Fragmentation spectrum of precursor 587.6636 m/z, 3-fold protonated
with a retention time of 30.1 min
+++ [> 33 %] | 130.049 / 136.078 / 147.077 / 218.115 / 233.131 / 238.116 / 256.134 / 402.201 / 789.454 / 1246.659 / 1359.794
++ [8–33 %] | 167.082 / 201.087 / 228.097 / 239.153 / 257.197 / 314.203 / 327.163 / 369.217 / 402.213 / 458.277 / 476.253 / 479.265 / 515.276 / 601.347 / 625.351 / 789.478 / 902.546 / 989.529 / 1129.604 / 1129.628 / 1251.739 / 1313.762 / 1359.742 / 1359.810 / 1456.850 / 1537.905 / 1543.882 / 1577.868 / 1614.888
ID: YPSKSIILSGTVLPSAQ
Probability correct: 50%
Next best: YPSKSILLSGTVLPSAQ (confidence 50%)
The I/L forms fit the peaks equally well.
Fragment ions (first sequence): 147.077 [y1], 402.201 [y4], 130.049 [y1-17], 218.115 [y2], 789.454 [b7], 233.131 [a2], 238.116 [int PSA-18], 1359.794 [b13], 136.078 [imm. Y], 256.134 [int PSA], 1129.628 [b11-18], 369.217 [int LPSA], 1543.882 [b15], 201.087 [y2-17], 476.253 [b4], 1456.850 [b14], 902.546 [b8]

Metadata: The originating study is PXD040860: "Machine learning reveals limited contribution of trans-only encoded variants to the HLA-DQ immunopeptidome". The sample is from Homo sapiens. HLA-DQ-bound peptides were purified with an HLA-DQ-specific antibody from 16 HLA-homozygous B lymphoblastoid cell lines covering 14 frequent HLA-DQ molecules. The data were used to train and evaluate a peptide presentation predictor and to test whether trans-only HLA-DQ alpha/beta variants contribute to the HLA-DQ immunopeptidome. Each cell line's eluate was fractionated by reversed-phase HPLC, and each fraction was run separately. The peptides went into the measurement without being digested by a protease. Acquisition instrument: TripleTOF 5600.